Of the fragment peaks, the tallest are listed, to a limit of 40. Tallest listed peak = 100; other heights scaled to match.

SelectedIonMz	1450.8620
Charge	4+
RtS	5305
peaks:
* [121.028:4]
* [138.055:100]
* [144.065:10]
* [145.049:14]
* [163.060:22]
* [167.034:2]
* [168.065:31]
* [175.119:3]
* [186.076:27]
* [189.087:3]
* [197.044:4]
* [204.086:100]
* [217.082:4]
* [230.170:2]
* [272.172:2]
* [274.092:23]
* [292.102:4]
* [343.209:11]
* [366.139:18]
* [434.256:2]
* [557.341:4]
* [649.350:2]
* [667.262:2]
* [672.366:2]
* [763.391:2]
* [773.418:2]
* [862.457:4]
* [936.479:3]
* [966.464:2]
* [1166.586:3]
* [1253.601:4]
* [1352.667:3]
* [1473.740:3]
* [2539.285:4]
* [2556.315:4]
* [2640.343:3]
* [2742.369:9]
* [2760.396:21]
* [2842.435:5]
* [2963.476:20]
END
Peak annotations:
138.055 oxonium HexNAc fragment
144.065 oxonium HexNAc fragment
168.065 oxonium HexNAc-2H2O
175.119 y1
186.076 oxonium HexNAc-H2O
189.087 int. TD-CO
204.086 oxonium HexNAc
217.082 int. TD
274.092 oxonium NeuAc-H2O
292.102 oxonium NeuAc
343.209 y3
366.139 oxonium HexHexNAc
434.256 b1
557.341 y5
649.350 b4
672.366 y6
763.391 b5
773.418 y7
862.457 b6
936.479 y8
2760.396 Y1
2963.476 Y2
Assignment: [TMTpro]-ESGANVTGFQLVNYTDTIPAR, glycosylated (about 3243 Da of glycan, composition uncertain) (90%)
Precursor neutral mass: 5799.419 Da

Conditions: Biological source: Rattus norvegicus. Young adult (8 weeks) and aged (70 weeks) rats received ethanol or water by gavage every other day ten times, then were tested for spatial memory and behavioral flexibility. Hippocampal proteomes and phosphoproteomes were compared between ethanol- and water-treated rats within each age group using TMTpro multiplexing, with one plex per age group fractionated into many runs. Sample details: material: hippocampus; time: young adult (8 weeks old at start); extract: phosphopeptide enrichment; tmt mix: ethanol gavage and water gavage rats; fraction: 3. Proteins were digested with trypsin. Recorded on Q Exactive HF.